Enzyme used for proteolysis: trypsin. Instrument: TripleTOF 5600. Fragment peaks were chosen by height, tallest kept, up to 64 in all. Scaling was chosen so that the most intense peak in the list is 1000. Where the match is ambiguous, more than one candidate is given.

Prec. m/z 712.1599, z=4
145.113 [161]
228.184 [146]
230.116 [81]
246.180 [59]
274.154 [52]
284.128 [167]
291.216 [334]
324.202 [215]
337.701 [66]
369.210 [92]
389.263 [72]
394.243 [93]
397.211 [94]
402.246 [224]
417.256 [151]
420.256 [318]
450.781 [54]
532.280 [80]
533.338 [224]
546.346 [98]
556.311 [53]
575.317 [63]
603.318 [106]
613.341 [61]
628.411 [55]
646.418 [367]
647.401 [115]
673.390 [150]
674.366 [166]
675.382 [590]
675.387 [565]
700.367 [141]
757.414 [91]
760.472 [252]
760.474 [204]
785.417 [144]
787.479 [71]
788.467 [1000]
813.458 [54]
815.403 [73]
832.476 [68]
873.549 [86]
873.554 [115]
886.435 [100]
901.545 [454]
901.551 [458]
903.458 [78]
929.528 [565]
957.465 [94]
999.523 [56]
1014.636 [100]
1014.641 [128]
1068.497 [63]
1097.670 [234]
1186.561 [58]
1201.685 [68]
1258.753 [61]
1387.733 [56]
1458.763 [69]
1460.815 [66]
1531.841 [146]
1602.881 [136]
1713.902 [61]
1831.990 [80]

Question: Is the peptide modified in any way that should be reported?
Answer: Yes, record an iTRAQ 4-plex tag on the N-terminus, an iTRAQ 4-plex tag on K2, an iTRAQ 4-plex tag on K14 and an iTRAQ 4-plex tag on K21.

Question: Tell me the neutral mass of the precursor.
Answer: The calculation (m/z − 1.00728) × 4 returns 2844.610 Da.

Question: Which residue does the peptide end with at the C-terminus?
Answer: That is lysine (K).

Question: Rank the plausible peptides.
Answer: [iTRAQ4plex]-EK[iTRAQ4plex]EILITQAADSGK[iTRAQ4plex]PADIIEK[iTRAQ4plex] (99%)

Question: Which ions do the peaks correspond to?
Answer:
274.154  b1
291.216  y1
402.246  y2-18
417.256  int. SGK[iTRAQ4plex]
420.256  y2
532.280  int. DSGK[iTRAQ4plex]
533.338  y3
546.346  b2
628.411  y4-18
646.418  y4
647.401  a3
673.390  y10(2+)
675.387  b3
757.414  y12-18(2+)
760.474  a4
788.467  b4
832.476  y6
873.554  a5
901.551  b5
929.528  y7
1014.641  b6
1097.670  b7-18
1258.753  y9
1460.815  y11
1531.841  y12
1602.881  y13
1713.902  y14-17
1831.990  y15

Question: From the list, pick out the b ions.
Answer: b1, b2, b3, b4, b5 and b6.

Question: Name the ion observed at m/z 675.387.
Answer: That peak, m/z 675.387, is b3: the first 3 residues (EKE), charge 1+.